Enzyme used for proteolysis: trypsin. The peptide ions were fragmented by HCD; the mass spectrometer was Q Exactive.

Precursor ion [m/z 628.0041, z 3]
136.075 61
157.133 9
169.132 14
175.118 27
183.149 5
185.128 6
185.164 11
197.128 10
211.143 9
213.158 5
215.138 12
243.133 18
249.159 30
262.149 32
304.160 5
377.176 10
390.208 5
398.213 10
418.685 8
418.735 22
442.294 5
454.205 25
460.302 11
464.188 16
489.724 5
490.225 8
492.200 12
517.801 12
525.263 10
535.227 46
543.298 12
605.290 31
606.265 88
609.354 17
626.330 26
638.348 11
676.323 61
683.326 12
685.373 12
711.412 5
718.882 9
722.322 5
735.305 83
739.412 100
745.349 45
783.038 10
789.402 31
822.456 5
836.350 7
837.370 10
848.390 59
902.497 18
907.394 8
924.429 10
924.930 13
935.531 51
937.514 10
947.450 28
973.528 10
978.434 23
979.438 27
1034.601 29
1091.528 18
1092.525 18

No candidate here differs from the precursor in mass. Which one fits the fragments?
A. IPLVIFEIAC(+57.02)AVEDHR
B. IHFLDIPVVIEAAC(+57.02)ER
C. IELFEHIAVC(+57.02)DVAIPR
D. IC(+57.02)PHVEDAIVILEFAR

B, sequence IHFLDIPVVIEAAC(+57.02)ER.

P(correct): 0.90
Explained peaks: {"169.132": "int PV-CO", "175.118": "y1", "183.149": "int IP-CO", "185.164": "int VI-CO", "197.128": "int PV", "211.143": "int IP", "213.158": "int VI", "215.138": "int IE-CO", "243.133": "int IE", "304.160": "y2", "398.213": "b3", "418.735": "b7++", "464.188": "y3", "517.801": "b9++", "535.227": "y4", "606.265": "y5", "609.354": "int PVVIEA", "626.330": "b5", "711.412": "a6", "735.305": "y6", "739.412": "b6", "848.390": "y7", "935.531": "b8", "947.450": "y8", "1034.601": "b9"}
Apparently also in the isolation window: HPDSWVNAALIAIDDSR, 3+, precursor 627.31. Ions: y2 262.149, y3 377.176, y4 492.200, y5 605.290, y6 676.323, b6 722.322, y7 789.402, y9 973.528, b9 978.434, b10 1091.528